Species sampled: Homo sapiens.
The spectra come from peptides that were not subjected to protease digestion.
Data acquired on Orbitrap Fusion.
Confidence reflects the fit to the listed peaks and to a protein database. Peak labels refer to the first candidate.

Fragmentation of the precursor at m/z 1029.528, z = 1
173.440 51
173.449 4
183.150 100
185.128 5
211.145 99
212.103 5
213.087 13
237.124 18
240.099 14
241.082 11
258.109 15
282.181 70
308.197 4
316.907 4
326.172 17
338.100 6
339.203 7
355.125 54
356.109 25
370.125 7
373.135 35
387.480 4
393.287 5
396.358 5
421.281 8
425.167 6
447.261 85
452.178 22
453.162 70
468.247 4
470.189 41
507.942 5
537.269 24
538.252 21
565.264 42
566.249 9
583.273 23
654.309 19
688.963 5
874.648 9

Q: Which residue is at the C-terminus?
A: F, that is, phenylalanine.

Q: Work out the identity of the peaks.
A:
  237.124 y2
  258.109 b2
  282.181 int(PLA)
  308.197 int(PLP)
  326.172 int(DPL)
  373.135 b3
  421.281 int(PLPL)
  447.261 y4
  452.178 b4-H2O
  453.162 b4-NH3
  470.189 b4
  565.264 b5-H2O
  566.249 b5-NH3
  583.273 b5

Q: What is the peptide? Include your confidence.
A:
1. QEDPLPLAF (0.99)

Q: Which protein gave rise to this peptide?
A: Notchless protein homolog 1 (NLE1, Q9NVX2), residues 54 to 62.